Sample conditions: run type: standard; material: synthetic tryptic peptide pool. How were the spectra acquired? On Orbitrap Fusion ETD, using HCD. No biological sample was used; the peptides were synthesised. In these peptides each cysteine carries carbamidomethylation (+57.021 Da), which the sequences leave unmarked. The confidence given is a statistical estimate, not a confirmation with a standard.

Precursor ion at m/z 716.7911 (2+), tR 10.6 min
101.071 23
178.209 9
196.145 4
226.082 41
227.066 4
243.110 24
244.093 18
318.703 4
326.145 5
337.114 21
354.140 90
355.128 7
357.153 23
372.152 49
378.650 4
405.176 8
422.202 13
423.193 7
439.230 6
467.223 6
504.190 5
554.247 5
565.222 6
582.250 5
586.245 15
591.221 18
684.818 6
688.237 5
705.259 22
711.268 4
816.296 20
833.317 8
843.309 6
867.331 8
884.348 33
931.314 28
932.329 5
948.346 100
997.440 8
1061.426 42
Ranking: {"ENQIDQNSM[Oxidation]HNS": "99%"}
Molecular formula: C54H85N19O25S; Precursor error: -0.6 ppm; Share of listed intensity explained: 84%; Bonds covered: 8 of 11; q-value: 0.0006; Neutral mass: 1431.568 Da; Peptide ends: one end was not made by the enzyme
Peak assignments:
101.071 23 immonium Q
178.209 9 none
196.145 4 none
226.082 41 b2-H2O
227.066 4 b2-NH3
243.110 24 int NQ
244.093 18 b2
318.703 4 none
326.145 5 none
337.114 21 none
354.140 90 b3-H2O
355.128 7 b3-NH3
357.153 23 y3
372.152 49 b3
378.650 4 none
405.176 8 none
422.202 13 none
423.193 7 none
439.230 6 none
467.223 6 b4-H2O
504.190 5 y4
554.247 5 none
565.222 6 none
582.250 5 b5-H2O
586.245 15 y10-H2O(2+)
591.221 18 y5
684.818 6 none
688.237 5 y6-NH3
705.259 22 y6
711.268 4 none
816.296 20 y7-NH3
833.317 8 y7
843.309 6 none
867.331 8 none
884.348 33 y8-CH4SO
931.314 28 y8-NH3
932.329 5 y8-NH3 isotope
948.346 100 y8
997.440 8 y9-CH4SO
1061.426 42 y9